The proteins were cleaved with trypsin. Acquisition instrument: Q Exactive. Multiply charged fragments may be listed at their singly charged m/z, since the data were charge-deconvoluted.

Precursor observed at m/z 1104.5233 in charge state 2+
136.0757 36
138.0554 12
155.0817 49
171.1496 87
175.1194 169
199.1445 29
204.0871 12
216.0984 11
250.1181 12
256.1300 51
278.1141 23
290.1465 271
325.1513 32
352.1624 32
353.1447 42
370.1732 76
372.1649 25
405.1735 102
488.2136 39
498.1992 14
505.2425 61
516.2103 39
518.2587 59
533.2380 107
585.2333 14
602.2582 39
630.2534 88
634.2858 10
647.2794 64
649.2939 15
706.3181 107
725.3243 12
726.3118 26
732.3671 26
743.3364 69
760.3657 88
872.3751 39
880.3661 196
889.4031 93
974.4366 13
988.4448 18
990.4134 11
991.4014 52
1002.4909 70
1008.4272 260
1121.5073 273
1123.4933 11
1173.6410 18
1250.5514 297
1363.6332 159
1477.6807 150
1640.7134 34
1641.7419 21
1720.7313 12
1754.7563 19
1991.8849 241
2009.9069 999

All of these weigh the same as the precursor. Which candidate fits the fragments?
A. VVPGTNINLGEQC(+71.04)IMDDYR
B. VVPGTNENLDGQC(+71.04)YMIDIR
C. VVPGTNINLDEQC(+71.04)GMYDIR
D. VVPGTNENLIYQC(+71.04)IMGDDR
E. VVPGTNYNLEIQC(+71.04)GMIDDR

E - VVPGTNYNLEIQC(+71.04)GMIDDR.

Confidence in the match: 0.90
Ion assignments: 2009.9069 [y17] | 1250.5514 [y10] | 1121.5073 [y9] | 290.1465 [y2] | 1008.4272 [y8] | 1991.8849 [y17-H2O] | 880.3661 [y7] | 175.1194 [y1] | 1363.6332 [y11] | 1477.6807 [y12] | 706.3181 [y6] | 533.2380 [int. PGTNY] | 405.1735 [y3] | 171.1496 [a2] | 370.1732 [int. PGTN] | 647.2794 [int. PGTNYN] | 505.2425 [int. NYNL] | 518.2587 [y4] | 991.4014 [y8-NH3] | 256.1300 [int. PGT] | 155.0817 [int. PG] | 136.0757 [imm(Y)] | 199.1445 [b2] | 278.1141 [int. NY] | 649.2939 [y5] | 250.1181 [int. NY-CO] | 990.4134 [y8-H2O] | 216.0984 [int. TN]